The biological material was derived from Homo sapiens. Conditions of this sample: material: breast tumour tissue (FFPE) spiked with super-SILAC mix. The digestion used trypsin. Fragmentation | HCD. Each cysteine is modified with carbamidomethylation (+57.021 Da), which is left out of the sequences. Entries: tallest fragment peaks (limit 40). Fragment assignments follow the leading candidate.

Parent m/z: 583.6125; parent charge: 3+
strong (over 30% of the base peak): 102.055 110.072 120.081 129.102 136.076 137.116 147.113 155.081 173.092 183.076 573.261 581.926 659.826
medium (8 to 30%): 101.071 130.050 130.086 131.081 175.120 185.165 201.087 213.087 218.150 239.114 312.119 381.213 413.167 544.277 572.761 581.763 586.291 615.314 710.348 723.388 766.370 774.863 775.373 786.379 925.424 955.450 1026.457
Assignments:
147.113	y1 +K
218.150	y2 +A
381.213	y3 +Y
544.277	y4 +Y
615.314	y5 +A
786.379	y7 +GN
586.291	y10++ +KEQ
659.826	y11++ +F
710.348	y12++ +T
774.863	y13++ +E
201.087	b2 +EA
129.102	y1-H2O
130.086	y1-NH3
1026.457	y9-NH3
183.076	b2-H2O
312.119	b3-H2O
413.167	b4-H2O
102.055	a1
173.092	a2
101.071	imm. Q
120.081	imm. F
136.076	imm. Y
Sequence: EAETFKEQGNAYYAK (very strong)
Modified residues: none
Chemical formula: C78H113N19O27
Precursor error: +5.9 ppm
Share of listed intensity explained: 62%
Organism: Homo sapiens
Measured neutral mass: 1747.816 Da
Residues whose order the peaks leave open: E1-A2, K6-Q8, G9-N10